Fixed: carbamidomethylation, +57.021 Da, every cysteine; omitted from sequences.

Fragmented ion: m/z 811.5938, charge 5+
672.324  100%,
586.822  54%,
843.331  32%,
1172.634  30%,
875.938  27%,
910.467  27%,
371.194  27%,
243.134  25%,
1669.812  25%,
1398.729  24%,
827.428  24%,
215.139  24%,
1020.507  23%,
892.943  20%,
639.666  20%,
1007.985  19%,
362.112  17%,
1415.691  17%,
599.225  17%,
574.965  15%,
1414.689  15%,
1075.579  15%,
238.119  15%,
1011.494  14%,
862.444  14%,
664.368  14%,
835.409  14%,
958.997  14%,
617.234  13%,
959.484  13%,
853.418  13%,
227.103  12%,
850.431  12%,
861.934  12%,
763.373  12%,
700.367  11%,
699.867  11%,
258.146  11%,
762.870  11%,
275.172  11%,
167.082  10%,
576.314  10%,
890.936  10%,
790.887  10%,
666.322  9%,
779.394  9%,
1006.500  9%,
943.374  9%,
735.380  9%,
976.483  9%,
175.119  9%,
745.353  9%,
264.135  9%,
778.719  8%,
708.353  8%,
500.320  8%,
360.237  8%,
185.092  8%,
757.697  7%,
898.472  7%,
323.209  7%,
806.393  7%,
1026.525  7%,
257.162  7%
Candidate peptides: no confident match
Measured neutral mass: 4052.933 Da

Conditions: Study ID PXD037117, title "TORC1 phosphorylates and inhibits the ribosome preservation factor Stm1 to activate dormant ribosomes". Organisms in this study: Saccharomyces cerevisiae and Homo sapiens. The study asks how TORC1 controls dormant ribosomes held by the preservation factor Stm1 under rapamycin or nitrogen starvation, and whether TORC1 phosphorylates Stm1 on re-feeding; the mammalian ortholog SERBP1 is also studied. Conditions of this sample: extract: phosphopeptides (Fe(III)-IMAC enrichment). Acquired on Orbitrap Fusion Lumos.